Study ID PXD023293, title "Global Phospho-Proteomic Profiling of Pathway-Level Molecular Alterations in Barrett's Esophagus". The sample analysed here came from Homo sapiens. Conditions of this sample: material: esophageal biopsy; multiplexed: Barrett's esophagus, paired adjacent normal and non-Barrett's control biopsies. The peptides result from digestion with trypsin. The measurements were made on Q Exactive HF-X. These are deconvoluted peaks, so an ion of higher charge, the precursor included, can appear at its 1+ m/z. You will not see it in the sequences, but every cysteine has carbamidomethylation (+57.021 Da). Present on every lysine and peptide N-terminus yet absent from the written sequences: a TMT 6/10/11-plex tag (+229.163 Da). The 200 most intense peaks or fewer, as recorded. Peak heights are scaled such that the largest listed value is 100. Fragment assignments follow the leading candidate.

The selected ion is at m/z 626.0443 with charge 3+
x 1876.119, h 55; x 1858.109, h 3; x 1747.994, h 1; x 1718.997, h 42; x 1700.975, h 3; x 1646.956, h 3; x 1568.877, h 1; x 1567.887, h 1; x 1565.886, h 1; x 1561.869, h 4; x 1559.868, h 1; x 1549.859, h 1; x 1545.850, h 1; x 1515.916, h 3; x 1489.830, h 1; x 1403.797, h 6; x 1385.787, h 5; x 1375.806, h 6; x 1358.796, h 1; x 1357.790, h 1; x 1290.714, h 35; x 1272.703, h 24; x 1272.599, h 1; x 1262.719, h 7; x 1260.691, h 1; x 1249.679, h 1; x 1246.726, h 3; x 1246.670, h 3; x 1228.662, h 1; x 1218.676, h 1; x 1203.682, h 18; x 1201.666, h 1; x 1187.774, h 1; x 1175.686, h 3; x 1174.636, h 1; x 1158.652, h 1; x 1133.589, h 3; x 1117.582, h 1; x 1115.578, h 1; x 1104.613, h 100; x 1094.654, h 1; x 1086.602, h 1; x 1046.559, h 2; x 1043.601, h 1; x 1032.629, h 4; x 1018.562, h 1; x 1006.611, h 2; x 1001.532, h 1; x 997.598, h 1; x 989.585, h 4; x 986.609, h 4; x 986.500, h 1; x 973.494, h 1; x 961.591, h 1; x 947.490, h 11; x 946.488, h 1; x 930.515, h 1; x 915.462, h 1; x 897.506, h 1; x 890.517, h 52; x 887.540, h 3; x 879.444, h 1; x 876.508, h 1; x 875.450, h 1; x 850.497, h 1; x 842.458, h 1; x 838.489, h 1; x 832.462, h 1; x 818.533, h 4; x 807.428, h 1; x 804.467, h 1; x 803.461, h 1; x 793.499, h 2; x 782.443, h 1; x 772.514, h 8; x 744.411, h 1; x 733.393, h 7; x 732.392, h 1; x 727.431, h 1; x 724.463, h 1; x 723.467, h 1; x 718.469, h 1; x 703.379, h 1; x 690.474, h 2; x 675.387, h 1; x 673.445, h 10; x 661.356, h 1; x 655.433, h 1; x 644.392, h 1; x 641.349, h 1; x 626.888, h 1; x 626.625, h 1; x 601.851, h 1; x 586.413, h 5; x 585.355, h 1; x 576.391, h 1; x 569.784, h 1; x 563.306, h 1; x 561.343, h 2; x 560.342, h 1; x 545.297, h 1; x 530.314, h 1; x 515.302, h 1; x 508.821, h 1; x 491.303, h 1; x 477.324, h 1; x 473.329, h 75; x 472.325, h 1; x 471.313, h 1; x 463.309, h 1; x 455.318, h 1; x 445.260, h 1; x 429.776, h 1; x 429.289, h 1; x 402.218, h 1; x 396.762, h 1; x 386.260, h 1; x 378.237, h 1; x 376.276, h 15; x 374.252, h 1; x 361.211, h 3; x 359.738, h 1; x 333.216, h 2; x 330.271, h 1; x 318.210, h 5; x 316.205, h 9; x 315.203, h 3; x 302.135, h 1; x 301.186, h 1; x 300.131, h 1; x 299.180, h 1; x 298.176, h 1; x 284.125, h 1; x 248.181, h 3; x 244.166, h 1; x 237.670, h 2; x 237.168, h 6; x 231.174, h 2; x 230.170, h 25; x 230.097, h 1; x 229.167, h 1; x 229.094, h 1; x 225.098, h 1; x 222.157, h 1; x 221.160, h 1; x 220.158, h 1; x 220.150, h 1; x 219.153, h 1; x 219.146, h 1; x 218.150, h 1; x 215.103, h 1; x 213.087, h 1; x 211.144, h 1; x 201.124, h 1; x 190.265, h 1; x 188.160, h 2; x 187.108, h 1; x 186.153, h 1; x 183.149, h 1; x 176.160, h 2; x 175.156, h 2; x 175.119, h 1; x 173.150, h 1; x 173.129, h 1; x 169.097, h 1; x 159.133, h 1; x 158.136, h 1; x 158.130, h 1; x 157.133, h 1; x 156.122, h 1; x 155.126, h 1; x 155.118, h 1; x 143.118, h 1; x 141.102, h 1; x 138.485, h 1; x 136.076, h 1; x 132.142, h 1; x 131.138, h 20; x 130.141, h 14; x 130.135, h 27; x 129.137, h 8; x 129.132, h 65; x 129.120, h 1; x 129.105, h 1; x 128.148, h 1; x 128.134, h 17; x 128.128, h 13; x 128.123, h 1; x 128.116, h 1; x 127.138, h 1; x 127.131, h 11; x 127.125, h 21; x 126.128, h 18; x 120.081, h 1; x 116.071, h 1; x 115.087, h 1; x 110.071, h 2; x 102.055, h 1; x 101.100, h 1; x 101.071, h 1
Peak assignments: 376.276 [y1 +K], 473.329 [y2 +P], 237.168 [y2 2+], 586.413 [y3 +L], 673.445 [y4 +S], 772.514 [y5 +V], 887.540 [y6 +D], 986.609 [y7 +V], 1158.652 [y9 +GD], 1515.916 [y10 +K], 361.211 [b1 +M], 718.469 [b2 +K], 359.738 [b2 2+], 890.517 [b4 +GD], 989.585 [b5 +V], 1104.613 [b6 +D], 1203.682 [b7 +V], 1290.714 [b8 +S], 1403.797 [b9 +L], 455.318 [y2-H2O], 655.433 [y4-H2O], 1086.602 [b6-H2O], 1272.703 [b8-H2O], 1385.787 [b9-H2O], 333.216 [a1], 690.474 [a2], 961.591 [a5], 1175.686 [a7], 1262.719 [a8], 1375.806 [a9], 1876.119 [prec], 169.097 [internal VS-H2O], 173.129 [internal SL-CO], 183.149 [internal LP-CO], 187.108 [internal VS], 201.124 [internal SL], 211.144 [internal LP], 215.103 [internal DV], 284.125 [internal DVS-H2O], 298.176 [internal SLP], 302.135 [internal DVS], 530.314 [internal KGD], 230.170 [intact tag], 126.128 [reporter], 127.125 [reporter], 127.131 [reporter], 127.138 [reporter], 128.123 [reporter], 128.128 [reporter], 128.134 [reporter], 129.132 [reporter], 129.137 [reporter], 130.135 [reporter], 130.141 [reporter], 131.138 [reporter], 132.142 [reporter 13C], 231.174 [intact tag 13C], 237.670 [y2 2+ 13C]
Putative IDs:
#1 MKGDVDVSLPK: 99%
Modifications: only the fixed ones | Elemental formula: C75[13C]12H149N16[15N]3O23S | Theoretical neutral mass: 1875.1108 Da | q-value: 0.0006 | Protein: Neuroblast differentiation-associated protein AHNAK (AHNAK, Q09666) | Measured neutral mass: 1875.111 Da | Residues whose order the peaks leave open: G3-D4